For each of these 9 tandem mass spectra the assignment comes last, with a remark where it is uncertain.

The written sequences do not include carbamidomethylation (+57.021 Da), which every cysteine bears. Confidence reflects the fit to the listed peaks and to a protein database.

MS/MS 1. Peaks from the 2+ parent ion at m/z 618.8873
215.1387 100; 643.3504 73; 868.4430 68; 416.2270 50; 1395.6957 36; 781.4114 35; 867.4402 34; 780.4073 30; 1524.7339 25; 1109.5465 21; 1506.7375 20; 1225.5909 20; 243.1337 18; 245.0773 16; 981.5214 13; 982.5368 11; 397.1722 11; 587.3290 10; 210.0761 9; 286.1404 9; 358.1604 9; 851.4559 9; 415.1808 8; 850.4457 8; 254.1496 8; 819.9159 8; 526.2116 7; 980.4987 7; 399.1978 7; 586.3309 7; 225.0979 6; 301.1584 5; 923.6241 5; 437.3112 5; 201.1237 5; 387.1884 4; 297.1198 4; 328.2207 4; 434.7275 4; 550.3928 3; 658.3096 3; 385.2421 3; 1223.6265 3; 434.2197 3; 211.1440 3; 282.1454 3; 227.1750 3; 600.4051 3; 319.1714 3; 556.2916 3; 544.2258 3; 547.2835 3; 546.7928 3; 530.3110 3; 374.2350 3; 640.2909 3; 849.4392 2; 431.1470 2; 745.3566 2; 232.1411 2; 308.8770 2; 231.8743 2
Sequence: ANQPLILILNK
ID confidence: 25%
Identified fragments: y8 923.6241; b3-NH3 297.1198; y5 600.4051; y3 374.2350

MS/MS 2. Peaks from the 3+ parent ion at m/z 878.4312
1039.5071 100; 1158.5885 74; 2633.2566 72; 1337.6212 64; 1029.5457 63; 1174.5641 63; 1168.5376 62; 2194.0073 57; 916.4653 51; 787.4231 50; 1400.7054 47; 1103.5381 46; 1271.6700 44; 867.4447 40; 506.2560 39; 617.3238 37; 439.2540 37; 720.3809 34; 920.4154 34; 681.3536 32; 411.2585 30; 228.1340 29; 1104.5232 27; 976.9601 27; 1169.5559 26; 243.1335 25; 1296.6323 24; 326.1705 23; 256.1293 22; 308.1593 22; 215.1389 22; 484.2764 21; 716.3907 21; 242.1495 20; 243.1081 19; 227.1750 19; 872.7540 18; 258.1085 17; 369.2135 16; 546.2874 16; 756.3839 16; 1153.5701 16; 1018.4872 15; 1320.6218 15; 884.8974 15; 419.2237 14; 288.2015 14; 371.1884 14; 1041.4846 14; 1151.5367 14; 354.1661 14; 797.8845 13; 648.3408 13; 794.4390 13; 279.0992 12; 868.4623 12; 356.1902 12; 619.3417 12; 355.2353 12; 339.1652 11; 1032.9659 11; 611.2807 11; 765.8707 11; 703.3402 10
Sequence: no peptide assigned

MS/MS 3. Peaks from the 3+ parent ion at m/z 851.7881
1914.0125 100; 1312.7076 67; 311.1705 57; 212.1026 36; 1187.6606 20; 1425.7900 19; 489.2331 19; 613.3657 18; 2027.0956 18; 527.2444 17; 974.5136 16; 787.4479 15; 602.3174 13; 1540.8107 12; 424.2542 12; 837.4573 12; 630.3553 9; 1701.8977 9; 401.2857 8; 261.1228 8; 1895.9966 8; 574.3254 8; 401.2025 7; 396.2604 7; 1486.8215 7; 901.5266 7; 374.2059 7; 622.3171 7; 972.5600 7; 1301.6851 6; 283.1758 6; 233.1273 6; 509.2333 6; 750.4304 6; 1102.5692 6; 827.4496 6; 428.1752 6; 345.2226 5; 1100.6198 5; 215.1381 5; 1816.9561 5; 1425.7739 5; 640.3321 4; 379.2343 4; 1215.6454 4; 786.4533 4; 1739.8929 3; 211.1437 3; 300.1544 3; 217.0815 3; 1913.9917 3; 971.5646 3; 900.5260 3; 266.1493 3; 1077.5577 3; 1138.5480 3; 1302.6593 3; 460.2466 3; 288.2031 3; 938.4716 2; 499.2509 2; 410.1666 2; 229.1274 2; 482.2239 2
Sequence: DTPNVIPYLDLPLQHSHPDILR
ID confidence: 99%
Calculated monoisotopic mass: 2552.3387 Da; Precursor mass error: +1.5 ppm; Intensity explained: 75%; Bond coverage: 17 of 21
Identified fragments: y16 1914.0125; y11 1312.7076; PNV internal 311.1705; PN internal 212.1026; y12 1425.7900; PYLD internal 489.2331; y5 613.3657; y17 2027.0956; b5 527.2444; y8 974.5136; PYLDL internal 602.3174; y13 1540.8107; PNVI internal 424.2542; y7 837.4573; y3 401.2857; PY internal 261.1228; y16-H2O 1895.9966; IPY internal 374.2059; b6-H2O 622.3171; PY-CO internal 233.1273; b5-H2O 509.2333; y6 750.4304; y9 1102.5692; y14++ 827.4496; b4 428.1752; y15 1816.9561; b6 640.3321; y10 1215.6454; IP internal 211.1437; b2 217.0815; y2 288.2031; a5 499.2509; b4-H2O 410.1666

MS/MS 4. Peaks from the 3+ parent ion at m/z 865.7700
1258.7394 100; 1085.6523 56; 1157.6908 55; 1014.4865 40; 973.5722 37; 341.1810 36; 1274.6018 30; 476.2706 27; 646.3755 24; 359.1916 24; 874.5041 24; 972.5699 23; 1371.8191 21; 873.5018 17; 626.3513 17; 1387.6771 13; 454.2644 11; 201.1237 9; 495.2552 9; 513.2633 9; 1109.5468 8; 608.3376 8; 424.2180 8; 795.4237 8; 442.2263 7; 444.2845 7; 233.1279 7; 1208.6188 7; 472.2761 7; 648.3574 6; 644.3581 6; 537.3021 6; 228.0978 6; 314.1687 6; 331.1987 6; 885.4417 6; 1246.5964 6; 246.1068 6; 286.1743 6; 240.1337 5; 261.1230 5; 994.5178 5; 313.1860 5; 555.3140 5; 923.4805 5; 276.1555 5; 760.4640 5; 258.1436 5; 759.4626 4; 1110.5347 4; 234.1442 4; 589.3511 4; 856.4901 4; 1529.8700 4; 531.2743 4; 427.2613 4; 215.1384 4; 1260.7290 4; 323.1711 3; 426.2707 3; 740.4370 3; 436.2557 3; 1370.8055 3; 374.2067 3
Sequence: [Gln->pyro-Glu]-QIFERDIEPYIVDAQFTALESK
ID confidence: 99%
Calculated monoisotopic mass: 2594.2904 Da; Precursor mass error: -0.9 ppm; Intensity explained: 20%; Bond coverage: 11 of 21
Identified fragments: b8 1014.4865; b10 1274.6018; y4 476.2706; b11 1387.6771; y10 1109.5468; y7 795.4237; y11 1208.6188; y6 648.3574; b7 885.4417; y9 994.5178; y8 923.4805; y2 234.1442

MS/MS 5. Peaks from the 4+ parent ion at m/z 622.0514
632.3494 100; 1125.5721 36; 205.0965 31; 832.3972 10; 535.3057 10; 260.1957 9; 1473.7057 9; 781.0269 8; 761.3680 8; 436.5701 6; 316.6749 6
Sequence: no peptide assigned

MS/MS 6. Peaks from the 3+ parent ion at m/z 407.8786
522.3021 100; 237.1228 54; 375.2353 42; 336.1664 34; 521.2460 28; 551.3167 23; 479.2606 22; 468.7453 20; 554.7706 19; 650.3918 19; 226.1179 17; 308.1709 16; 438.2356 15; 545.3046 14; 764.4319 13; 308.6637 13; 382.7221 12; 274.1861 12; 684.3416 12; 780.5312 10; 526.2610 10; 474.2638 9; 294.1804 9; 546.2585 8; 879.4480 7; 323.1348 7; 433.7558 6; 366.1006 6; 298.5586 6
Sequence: unassigned

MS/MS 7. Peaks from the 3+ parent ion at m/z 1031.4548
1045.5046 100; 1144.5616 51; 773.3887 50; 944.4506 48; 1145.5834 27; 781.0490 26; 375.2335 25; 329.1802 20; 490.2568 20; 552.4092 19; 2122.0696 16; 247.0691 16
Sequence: TNLDEFAM[Oxidation]GSSTENSGYQVTGNPWDVTR
ID confidence: 90%
Calculated monoisotopic mass: 3091.3465 Da; Precursor mass error: -1.3 ppm; Intensity explained: 75%; Bond coverage: 7 of 27
Identified fragments: y9 1045.5046; y10 1144.5616; y6 773.3887; y8 944.4506; y3 375.2335; b3 329.1802; y4 490.2568

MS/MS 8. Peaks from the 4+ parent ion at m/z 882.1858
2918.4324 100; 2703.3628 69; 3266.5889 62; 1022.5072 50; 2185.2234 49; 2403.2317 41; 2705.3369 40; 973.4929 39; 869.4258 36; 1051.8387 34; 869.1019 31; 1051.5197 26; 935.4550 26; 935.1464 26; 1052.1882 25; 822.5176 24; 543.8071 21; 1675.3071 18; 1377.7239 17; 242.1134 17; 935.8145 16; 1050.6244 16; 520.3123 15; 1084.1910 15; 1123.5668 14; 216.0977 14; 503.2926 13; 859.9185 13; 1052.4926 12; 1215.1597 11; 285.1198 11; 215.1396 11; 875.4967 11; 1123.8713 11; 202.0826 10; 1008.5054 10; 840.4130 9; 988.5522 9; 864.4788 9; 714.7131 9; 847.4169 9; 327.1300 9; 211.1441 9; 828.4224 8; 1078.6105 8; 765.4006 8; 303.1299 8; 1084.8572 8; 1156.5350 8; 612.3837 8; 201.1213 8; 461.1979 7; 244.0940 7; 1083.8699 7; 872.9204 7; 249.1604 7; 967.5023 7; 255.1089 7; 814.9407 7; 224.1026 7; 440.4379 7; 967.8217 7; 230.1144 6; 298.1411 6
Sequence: ASTNSFDVVSDFDRQEVVNTIDQALRDINTR
ID confidence: 90%
Calculated monoisotopic mass: 3524.7132 Da; Precursor mass error: +0.3 ppm; Intensity explained: 47%; Bond coverage: 13 of 30
Identified fragments: y25 2918.4324; y28 3266.5889; y26+++ 1022.5072; y20 2403.2317; y25+++ 973.4929; y22+++ 869.1019; y27+++ 1051.5197; y24+++ 935.1464; y9++ 543.8071; y29-H2O++ 1675.3071; b3-H2O 242.1134; b29+++ 1084.1910; TN internal 216.0977; y4 503.2926; STN-H2O internal 285.1198; TI internal 215.1396; NS internal 202.0826; y15++ 864.4788; y13++ 765.4006; STN internal 303.1299; b5 461.1979; DQ internal 244.0940; y14++ 814.9407

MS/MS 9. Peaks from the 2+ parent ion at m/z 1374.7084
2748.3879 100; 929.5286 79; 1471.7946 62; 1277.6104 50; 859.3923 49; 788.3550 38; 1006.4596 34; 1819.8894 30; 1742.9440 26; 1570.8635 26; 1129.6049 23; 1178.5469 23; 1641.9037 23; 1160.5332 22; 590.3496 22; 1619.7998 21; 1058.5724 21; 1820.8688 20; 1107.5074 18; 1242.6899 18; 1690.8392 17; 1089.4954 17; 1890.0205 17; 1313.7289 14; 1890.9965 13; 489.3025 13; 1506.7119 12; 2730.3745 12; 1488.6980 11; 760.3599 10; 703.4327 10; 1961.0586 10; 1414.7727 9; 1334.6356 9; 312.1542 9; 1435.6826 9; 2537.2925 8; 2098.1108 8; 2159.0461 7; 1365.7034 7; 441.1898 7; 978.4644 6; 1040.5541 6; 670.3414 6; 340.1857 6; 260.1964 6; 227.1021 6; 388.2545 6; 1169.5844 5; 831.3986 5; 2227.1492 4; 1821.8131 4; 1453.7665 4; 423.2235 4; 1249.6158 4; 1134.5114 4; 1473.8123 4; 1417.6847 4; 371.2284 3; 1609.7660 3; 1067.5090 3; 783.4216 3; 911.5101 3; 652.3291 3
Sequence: [Gln->pyro-Glu]-QVPVDEHAFTAVGTALAEPEITTQLK
ID confidence: 99%
Calculated monoisotopic mass: 2747.4018 Da; Precursor mass error: +0.2 ppm; Intensity explained: 90%; Bond coverage: 19 of 25
Identified fragments: precursor 2748.3879; y8 929.5286; y14 1471.7946; b12 1277.6104; b8 859.3923; b7 788.3550; b9 1006.4596; b18 1819.8894; y17 1742.9440; y15 1570.8635; y10 1129.6049; b11 1178.5469; y16 1641.9037; b11-H2O 1160.5332; y5 590.3496; b16 1619.7998; y9 1058.5724; b10 1107.5074; y11 1242.6899; b17 1690.8392; b10-H2O 1089.4954; y18 1890.0205; y12 1313.7289; y4 489.3025; b15 1506.7119; b15-H2O 1488.6980; a7 760.3599; y6 703.4327; y19 1961.0586; y13 1414.7727; b13 1334.6356; PVD internal 312.1542; b14 1435.6826; y20 2098.1108; b21 2159.0461; precursor-H2O++ 1365.7034; a9 978.4644; y9-H2O 1040.5541; PEITTQ internal 670.3414; PEI internal 340.1857; y2 260.1964; EP internal 227.1021; y3 388.2545; a8 831.3986; y21 2227.1492; a12 1249.6158; y3-NH3 371.2284; y8-H2O 911.5101

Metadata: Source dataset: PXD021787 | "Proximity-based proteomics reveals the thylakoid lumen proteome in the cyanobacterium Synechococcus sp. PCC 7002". The study covers Synechococcus sp. and Picosynechococcus sp. PCC 7002. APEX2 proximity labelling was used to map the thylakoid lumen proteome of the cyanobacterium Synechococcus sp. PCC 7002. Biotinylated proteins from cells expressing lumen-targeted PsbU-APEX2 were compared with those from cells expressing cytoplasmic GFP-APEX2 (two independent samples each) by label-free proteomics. In vivo biotin-phenol/H2O2 labelling, bead-beating lysis in RIPA buffer, streptavidin bead enrichment, on-bead trypsin digestion, STAGE-tip desalting; nanoLC on BEH C18 with a 160 min gradient, Q Exactive HF-X top-12 DDA; MaxQuant LFQ. Digestion enzyme: trypsin. The instrument used was Q Exactive HF-X. Fragment m/z values are singly charged equivalents where a charge could be assigned, and as recorded otherwise.